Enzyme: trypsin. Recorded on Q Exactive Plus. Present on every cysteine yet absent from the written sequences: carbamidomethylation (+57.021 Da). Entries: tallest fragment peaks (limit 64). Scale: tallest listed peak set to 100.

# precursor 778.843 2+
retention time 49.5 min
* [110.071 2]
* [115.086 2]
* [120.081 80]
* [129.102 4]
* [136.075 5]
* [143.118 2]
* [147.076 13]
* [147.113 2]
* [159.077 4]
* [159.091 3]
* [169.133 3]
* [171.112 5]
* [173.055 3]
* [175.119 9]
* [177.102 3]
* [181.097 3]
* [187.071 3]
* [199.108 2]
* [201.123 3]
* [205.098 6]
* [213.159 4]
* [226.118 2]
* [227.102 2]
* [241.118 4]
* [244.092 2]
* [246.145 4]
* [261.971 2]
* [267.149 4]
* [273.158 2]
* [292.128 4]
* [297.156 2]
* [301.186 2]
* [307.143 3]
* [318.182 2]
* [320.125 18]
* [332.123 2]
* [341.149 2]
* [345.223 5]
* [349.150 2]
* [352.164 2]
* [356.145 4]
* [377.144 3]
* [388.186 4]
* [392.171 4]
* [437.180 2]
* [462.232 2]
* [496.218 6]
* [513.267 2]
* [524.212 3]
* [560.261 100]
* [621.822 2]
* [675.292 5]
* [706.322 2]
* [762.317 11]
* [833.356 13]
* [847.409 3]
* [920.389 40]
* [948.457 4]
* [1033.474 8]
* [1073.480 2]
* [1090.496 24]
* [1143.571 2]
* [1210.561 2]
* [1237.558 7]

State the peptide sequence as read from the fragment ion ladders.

The 2+ precursor at m/z 778.843 corresponds to a neutral mass of 1555.671 Da.

The y series goes from the C-terminus, and its starting value is water plus a proton (19.018):
y1 175.119: +156.101 = R
y3 392.171: +217.052 = a gap (could be C(+57.02) + G, in either order)
y5 560.261: +168.090 = a gap (could be A + P, in either order)
y6 675.292: +115.031 = D
y7 762.317: +87.025 = S
y8 833.356: +71.039 = A
y9 920.389: +87.033 = S
y10 1033.474: +113.085 = L/I
y11 1090.496: +57.022 = G
y12 1237.558: +147.062 = F
The whole peptide (MH+) lies 319.12 above the last y ion, matching a gap that this step does not resolve

b ions read from the N-terminal end; the starting point is a proton (1.007):
b2 173.055: +172.048 = a gap (could be D + G, in either order)
b3 320.125: +147.070 = F
b5 524.212: +204.087 = a gap (could be F + G, in either order)

Partial sequence: [gap 172.048]FFGLSASD[gap 168.090][gap 217.052]R. Read L as L or I.

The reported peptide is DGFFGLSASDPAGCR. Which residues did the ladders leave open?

The gap of 172.048 is DG, calculated 172.048.
The gap of 168.090 is PA, calculated 168.090.
The gap of 217.052 is GC[+57.0215], calculated 217.052.
The whole peptide comes to 1555.673 Da, against 1555.671 measured.

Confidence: 99%
Annotated peaks: y1 (175.119), y3 (392.171), y5 (560.261), y6 (675.292), y7 (762.317), y8 (833.356), y9 (920.389), y10 (1033.474), y11 (1090.496), y12 (1237.558), b2 (173.055), b3 (320.125), b5 (524.212), y11-17 (1073.480), b7-18 (706.322), a3 (292.128), a5 (496.218), internal GL-28 (143.118), internal SA (159.077), internal GL (171.112), internal GF-28 (177.102), internal LS (201.123), internal GF (205.098), internal PAG (226.118), internal FGL (318.182), internal GFF (352.164), imm F (120.081)